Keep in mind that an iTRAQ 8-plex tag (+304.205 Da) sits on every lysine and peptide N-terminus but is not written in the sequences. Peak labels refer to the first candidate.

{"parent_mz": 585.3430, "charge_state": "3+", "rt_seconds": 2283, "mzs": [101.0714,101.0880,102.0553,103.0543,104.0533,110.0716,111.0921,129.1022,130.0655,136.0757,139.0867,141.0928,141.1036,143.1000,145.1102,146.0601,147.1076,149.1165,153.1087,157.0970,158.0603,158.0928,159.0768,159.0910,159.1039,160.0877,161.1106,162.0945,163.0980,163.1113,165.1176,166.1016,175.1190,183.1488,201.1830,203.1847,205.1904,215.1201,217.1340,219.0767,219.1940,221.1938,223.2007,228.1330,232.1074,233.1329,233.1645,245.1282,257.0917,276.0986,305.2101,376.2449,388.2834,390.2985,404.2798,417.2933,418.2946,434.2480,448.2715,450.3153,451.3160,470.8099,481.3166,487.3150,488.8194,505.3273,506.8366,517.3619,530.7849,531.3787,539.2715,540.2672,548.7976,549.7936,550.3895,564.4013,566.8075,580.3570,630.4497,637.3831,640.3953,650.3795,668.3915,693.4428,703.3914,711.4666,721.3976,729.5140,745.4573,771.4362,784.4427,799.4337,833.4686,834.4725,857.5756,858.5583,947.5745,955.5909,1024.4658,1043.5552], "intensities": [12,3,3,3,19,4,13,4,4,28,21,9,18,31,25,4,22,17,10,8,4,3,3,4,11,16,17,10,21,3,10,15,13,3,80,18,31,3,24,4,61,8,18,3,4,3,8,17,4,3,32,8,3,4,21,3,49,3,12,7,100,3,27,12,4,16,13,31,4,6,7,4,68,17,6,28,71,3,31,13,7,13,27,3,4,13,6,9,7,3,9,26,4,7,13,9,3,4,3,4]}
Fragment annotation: {"104.0533": "M immonium", "136.0757": "Y immonium", "305.2101": "whole tag", "390.2985": "a1", "418.2946": "b1", "451.3160": "y1", "487.3150": "b2-H2O", "505.3273": "b2", "564.4013": "y2", "640.3953": "a3", "650.3795": "b3-H2O", "668.3915": "b3", "711.4666": "y3", "771.4362": "a4", "799.4337": "b4", "955.5909": "y5", "1043.5552": "b6"}
Shortlist:
* LSYMPFFIK: high, 99%
Modified residues: only the fixed ones
Share of listed intensity explained: 26%
From protein: Dihydrolipoamide acetyltransferase component of pyruvate dehydrogenase complex (A0A3Q1F9B3)
Protein positions: 319-327
Protein's organism: Acanthochromis polyacanthus

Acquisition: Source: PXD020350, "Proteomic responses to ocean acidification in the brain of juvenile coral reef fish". Sample organism: Acanthochromis polyacanthus. The sample: material: whole brain; time: juvenile, 5 weeks old; extract: protein, tryptic peptides, SCX fractionated; mixed channels: control and elevated CO2 (short-term, long-term, inter-generational) for sensitive and tolerant parental phenotypes. Protease: trypsin. Mass spectrometer: Q Exactive HF.